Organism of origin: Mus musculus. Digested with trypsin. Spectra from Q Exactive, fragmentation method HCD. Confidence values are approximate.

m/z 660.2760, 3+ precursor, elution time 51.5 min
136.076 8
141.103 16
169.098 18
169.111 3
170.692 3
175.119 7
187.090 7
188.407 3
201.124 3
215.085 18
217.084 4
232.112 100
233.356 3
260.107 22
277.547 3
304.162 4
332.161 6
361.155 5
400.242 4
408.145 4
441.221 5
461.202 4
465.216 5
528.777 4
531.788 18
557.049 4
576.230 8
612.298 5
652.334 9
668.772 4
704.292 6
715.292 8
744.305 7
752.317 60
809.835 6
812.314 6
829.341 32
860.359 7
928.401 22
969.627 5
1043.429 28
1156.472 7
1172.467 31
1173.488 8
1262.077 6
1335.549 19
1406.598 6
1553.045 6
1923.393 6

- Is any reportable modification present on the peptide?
  Yes (carbamidomethylation on C1 and carbamidomethylation on C13).

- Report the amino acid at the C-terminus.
  It is arginine (R).

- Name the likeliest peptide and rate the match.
  C(+57.02)VTDPAYEDVNNC(+57.02)HER
How sure: high, 99%
Competing matches: n/a

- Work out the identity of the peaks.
  136.076,Imm-Y
141.103,internal PA-CO
169.098,internal PA
175.119,y1
201.124,internal VT
217.084,internal TD
232.112,a2
260.107,b2
304.162,y2
332.161,internal PAY
361.155,b3
441.221,y3
461.202,internal PAYE
576.230,internal PAYED
715.292,y5
752.317,y12(2+)
809.835,y13(2+)
812.314,y6-NH3
829.341,y6
860.359,y14(2+)
928.401,y7
1043.429,y8
1172.467,y9
1335.549,y10
1406.598,y11

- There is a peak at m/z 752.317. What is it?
  Ion: y12(2+). m/z: 752.317. Corresponds to the last 12 residues (PAYEDVNNCHER), charge 2+.

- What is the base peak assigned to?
  The ion observed at m/z 232.112 is a2. It represents the first 2 residues (CV), charge 1+, minus CO.

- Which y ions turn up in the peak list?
  y1, y2, y3, y5, y6, y7, y8, y9, y10, y11, y12, y13 and y14.